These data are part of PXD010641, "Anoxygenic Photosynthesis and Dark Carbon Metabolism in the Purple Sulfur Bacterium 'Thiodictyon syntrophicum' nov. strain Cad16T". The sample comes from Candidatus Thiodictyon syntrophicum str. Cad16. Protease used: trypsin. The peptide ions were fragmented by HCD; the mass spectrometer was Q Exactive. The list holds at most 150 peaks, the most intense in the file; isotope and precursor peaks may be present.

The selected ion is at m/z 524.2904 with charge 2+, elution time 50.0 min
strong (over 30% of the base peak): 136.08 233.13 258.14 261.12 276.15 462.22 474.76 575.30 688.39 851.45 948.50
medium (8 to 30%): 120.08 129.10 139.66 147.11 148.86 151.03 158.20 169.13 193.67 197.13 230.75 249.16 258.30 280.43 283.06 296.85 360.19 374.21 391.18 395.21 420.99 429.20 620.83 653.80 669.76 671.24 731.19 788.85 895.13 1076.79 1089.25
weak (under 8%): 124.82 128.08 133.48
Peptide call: VPYLLADEK
Chance of being right: 99%
Modifications: none
Elemental formula: C49H78N10O15
Calculated monoisotopic mass: 1046.5648 Da
Error: +1.4 ppm
Intensity explained: 75%
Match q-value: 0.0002
Source protein: Light-harvesting protein (THSYN_31030, A0A2K8UJL2)
Residues: 3-11
Protein's organism: Candidatus Thiodictyon
Peak assignments: y1-H2O 129.10; imm(Y) 136.08; y1 147.11; a2 169.13; b2 197.13; internal PY-CO 233.13; y2-H2O 258.14; internal PY 261.12; y2 276.15; b3 360.19; internal PYL 374.21; y3 391.18; internal LADE 429.20; y4 462.22; y8 2+ 474.76; y5 575.30; y6 688.39; y7 851.45; y8 948.50